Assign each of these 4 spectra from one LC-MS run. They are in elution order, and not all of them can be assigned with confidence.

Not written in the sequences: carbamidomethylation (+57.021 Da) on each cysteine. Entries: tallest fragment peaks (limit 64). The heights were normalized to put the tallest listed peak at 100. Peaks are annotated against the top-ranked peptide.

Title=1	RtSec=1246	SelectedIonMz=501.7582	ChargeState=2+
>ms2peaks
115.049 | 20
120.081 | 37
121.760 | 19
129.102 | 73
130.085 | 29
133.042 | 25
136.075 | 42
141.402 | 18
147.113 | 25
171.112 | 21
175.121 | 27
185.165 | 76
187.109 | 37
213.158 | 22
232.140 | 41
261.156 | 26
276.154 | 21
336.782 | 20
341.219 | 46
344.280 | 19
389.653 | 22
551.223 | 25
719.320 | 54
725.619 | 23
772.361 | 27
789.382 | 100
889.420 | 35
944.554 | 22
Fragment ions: 147.11 (y1+), 276.15 (y2+), 719.32 (y7+), 889.42 (y9+), 171.11 (b2+), 341.22 (b4+), 129.10 (y1-H2O+), 130.09 (y1-NH3+)
First choice: LGLGEGAEEK
Match confidence: highly likely, 95%
Not ruled out: nothing close
PTMs: none | Molecular formula: C42H71N11O17 | Mass error: -1.1 ppm | Cleavages seen: 6 of 9

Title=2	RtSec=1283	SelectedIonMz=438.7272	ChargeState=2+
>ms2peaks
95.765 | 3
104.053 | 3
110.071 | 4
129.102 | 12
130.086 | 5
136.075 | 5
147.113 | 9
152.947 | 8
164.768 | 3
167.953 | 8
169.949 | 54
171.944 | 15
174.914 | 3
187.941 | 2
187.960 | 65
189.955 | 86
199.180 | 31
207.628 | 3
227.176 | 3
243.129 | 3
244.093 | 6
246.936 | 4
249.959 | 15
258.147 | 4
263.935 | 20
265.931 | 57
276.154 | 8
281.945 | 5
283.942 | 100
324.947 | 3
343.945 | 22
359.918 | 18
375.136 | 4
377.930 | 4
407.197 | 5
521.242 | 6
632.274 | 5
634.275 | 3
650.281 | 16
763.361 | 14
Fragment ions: 147.11 (y1+), 276.15 (y2+), 407.20 (y3+), 521.24 (y4+), 650.28 (y5+), 763.36 (y6+), 227.18 (b2+), 129.10 (y1-H2O+), 130.09 (y1-NH3+), 258.15 (y2-H2O+), 632.27 (y5-H2O+), 199.18 (a2+), 104.05 (M immonium)
First choice: LLENMEK
Match confidence: almost certain, 98%
Not ruled out: nothing close
PTMs: none | Molecular formula: C37H65N9O13S | Mass error: -2.7 ppm | Cleavages seen: 6 of 6

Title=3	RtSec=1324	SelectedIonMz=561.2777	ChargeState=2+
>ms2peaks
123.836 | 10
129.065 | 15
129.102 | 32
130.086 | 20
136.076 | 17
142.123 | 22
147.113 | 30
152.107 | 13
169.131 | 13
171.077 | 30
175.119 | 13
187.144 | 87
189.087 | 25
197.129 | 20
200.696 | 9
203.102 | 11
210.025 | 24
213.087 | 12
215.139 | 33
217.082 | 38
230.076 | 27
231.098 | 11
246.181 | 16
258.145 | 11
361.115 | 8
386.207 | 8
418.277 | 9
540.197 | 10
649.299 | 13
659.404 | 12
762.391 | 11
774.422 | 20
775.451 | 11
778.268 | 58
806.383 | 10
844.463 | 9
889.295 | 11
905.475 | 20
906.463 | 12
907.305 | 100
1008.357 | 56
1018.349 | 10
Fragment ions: 147.11 (y1+), 246.18 (y2+), 659.40 (y6+), 905.48 (y8+), 217.08 (b2+), 129.10 (y1-H2O+), 130.09 (y1-NH3+), 189.09 (a2+)
First choice: TDMDNTVVVK
Match confidence: highly likely, 90%
Not ruled out: nothing close
PTMs: none | Molecular formula: C46H80N12O18S | Mass error: -2.3 ppm | Cleavages seen: 4 of 9

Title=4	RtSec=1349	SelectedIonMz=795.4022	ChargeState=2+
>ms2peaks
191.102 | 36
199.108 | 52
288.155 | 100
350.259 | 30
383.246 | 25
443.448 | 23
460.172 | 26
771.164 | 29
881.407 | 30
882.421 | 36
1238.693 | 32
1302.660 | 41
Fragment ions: 191.10 (y2+), 288.16 (y3+), 881.41 (b9+), 1302.66 (b13+), 199.11 (int. PT)
First choice: GGKPEPPAM[Oxidation]PQPVPTA
Match confidence: about even, 60%
Not ruled out: nothing close

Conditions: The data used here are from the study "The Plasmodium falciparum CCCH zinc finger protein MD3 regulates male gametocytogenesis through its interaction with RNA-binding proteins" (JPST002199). Recorded for this sample: organism: Plasmodium falciparum. Enzymatic digestion was performed using trypsin. Frag. method: HCD.